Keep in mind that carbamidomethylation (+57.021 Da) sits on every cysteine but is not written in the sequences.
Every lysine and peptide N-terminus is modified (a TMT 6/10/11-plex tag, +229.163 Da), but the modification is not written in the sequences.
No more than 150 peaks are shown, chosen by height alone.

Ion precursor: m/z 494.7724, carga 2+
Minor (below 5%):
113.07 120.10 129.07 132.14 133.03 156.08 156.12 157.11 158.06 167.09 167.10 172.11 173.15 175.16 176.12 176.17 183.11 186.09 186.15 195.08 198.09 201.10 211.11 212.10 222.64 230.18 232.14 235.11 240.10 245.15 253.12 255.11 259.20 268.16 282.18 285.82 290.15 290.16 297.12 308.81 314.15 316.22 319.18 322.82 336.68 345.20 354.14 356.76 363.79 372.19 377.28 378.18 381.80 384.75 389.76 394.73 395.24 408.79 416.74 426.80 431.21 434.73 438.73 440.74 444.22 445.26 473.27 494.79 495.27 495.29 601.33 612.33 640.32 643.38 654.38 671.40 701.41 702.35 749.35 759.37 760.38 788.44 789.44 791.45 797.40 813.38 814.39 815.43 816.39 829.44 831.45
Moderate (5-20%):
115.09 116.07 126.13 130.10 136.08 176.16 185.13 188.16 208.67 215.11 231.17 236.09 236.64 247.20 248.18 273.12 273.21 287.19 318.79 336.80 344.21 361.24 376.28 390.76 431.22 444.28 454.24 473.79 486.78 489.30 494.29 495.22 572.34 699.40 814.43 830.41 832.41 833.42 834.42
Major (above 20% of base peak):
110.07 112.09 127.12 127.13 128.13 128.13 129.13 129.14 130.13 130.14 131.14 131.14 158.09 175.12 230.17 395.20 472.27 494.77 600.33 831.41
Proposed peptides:
1. GGQQVDR	confident, 99%
Modifications: only the fixed ones; Formula: C37[13C]4H70N13[15N]O14; Share of listed intensity explained: 63%; Bonds covered: 6 of 6; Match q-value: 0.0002; Precursor neutral mass: 987.530 Da
Assigned peaks: 175.12: y1, 130.13: reporter ion, 128.13: reporter ion, 129.13: reporter ion, 129.14: reporter ion, 131.14: reporter ion, 127.13: reporter ion, 128.13: reporter ion, 127.12: reporter ion, 230.17: whole tag, 130.14: reporter ion, 494.77: prec^2, 158.09: y1-NH3, 600.33: b4, 472.27: b3, 131.14: reporter ion, 112.09: R-NH3 immonium, 344.21: b2, 814.43: b6, 572.34: a4, 126.13: reporter ion, 273.12: y2-NH3, 444.28: a3, 231.17: whole tag 13C, 287.19: b1, 699.40: b5, 495.27: prec^2 13C, 157.11: y1-H2O, 290.15: y2, 316.22: a2, 671.40: a5, 176.12: y1 13C, 702.35: y6, 815.43: b6 13C, 473.27: b3 13C, 314.15: GQQ internal, 259.20: a1, 372.19: y3-NH3, 797.40: b6-NH3, 601.33: b4 13C, 132.14: reporter ion 13C

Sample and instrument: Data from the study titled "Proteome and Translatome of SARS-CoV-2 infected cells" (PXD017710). The specimen is from Homo sapiens. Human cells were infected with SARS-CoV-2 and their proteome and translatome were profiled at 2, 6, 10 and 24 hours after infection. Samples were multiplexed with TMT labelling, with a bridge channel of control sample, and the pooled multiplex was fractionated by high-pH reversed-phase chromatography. Experimental condition: run type: fraction series; material: cells; fraction: 1. The enzyme used for digestion was trypsin. Instrument: Q Exactive HF (fragmentation by HCD).